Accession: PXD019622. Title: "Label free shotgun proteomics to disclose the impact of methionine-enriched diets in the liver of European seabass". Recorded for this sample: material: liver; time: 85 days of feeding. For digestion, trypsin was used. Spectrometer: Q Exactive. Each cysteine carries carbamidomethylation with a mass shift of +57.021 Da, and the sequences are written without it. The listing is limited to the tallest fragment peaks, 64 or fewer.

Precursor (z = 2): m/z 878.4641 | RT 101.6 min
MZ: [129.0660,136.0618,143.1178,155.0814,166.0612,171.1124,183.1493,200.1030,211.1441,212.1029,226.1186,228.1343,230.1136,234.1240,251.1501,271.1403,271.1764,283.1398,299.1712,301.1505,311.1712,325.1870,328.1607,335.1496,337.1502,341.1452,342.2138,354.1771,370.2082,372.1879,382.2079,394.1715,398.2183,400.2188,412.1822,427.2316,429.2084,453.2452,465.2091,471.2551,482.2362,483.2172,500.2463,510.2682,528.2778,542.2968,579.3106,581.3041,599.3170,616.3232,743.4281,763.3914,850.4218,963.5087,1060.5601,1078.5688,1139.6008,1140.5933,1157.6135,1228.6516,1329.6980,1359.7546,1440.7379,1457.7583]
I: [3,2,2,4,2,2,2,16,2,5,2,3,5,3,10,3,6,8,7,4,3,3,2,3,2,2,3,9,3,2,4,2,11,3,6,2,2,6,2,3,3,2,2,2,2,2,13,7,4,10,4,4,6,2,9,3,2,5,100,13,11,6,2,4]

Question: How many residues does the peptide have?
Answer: Residue count: 17.

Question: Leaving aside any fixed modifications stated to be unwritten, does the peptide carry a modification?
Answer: No, there is none to report.

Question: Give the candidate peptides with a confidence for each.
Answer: GAAVQTAPPLSFPAICR - 0.99

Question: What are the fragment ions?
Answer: y10 = 1157.6135 | b3 = 200.1030 | y10²⁺ = 579.3106 | y11 = 1228.6516 | y12 = 1329.6980 | y5 = 616.3232 | y9 = 1060.5601 | internal QTA-H2O = 283.1398 | b4 = 299.1712 | b7-H2O = 581.3041 | a4 = 271.1764 | y7 = 850.4218 | internal QT = 230.1136 | internal QT-H2O = 212.1029 | y13 = 1457.7583 | y6 = 763.3914 | b7 = 599.3170 | internal QTA = 301.1505 | internal VQ = 228.1343 | internal AAVQ = 370.2082 | b2 = 129.0660 | internal AVQT = 400.2188 | y2 = 335.1496 | b6-H2O = 510.2682 | internal AV-CO = 143.1178 | y10-H2O = 1139.6008 | y13-NH3 = 1440.7379 | b6 = 528.2778 | internal PPLSF = 542.2968 | internal AV = 171.1124 | b5 = 427.2316 | y8 = 963.5087 | internal PL = 211.1441 | internal PL-CO = 183.1493

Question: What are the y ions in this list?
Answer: y2, y5, y6, y7, y8, y9, y10, y11, y12 and y13.

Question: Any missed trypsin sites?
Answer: Missed cleavages: none.